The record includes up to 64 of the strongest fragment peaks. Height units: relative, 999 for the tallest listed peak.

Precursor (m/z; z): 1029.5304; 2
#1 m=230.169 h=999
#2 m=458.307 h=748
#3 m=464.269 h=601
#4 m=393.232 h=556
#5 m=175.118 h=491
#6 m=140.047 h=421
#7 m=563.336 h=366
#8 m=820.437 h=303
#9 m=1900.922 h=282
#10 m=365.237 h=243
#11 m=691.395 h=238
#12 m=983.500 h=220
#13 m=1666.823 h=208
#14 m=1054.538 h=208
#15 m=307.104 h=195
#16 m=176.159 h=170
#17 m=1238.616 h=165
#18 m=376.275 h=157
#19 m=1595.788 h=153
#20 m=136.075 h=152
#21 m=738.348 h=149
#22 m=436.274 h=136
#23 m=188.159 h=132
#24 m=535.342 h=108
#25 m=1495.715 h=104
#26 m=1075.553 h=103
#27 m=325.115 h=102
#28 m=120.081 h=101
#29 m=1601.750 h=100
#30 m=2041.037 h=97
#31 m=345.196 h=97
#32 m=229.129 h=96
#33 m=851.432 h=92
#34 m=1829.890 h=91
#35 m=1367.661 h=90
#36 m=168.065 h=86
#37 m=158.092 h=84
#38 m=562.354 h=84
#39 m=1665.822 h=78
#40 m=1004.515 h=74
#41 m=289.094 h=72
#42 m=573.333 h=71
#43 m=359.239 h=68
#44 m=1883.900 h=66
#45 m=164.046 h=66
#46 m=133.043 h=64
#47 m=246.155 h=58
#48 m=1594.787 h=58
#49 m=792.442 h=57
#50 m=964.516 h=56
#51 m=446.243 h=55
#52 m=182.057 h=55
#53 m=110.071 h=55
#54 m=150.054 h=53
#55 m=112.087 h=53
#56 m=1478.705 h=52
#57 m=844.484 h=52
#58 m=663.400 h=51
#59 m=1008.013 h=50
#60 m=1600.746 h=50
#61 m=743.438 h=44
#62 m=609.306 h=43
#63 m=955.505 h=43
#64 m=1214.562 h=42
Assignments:
175.118 y1
246.155 y2
359.239 y3
458.307 y4
573.333 y5
743.438 y7
844.484 y8
1004.515 y9
1075.553 y10
1238.616 y11
1367.661 y12
1495.715 y13
1594.787 y14
1665.822 y15
393.232 b1
464.269 b2
563.336 b3
691.395 b4
820.437 b5
983.500 b6
1054.538 b7
1214.562 b8
1600.746 b12
158.092 y1-NH3
229.129 y2-NH3
365.237 a1
436.274 a2
535.342 a3
663.400 a4
792.442 a5
955.505 a6
112.087 immonium R-NH3
133.043 immonium C(cam)
136.075 immonium Y
230.169 intact tag
Peptide: [TMT6plex]-YAVQEYAC[Carbamidomethyl]TAVDVLAR
Confidence: very high
Molecular formula: C88[13C]4H145N22[15N]O28S | Theoretical neutral mass: 2057.0455 Da | Error: +0.4 ppm | Cleavages seen: 14 of 15 | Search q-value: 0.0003 | From protein: Glycerol-3-phosphate dehydrogenase (NEMVEDRAFT_v1g246617, A7SPN7) | Organism: Nematostella vectensis

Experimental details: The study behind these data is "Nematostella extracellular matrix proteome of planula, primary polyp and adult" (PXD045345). Organism(s): Nematostella vectensis. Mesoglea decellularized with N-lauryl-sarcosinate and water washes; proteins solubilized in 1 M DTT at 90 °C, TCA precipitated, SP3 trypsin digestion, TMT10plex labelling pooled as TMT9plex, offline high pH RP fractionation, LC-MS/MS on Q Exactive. Sample details: material: decellularized mesoglea (extracellular matrix). Digestion of the proteins employed trypsin. The instrument was Q Exactive.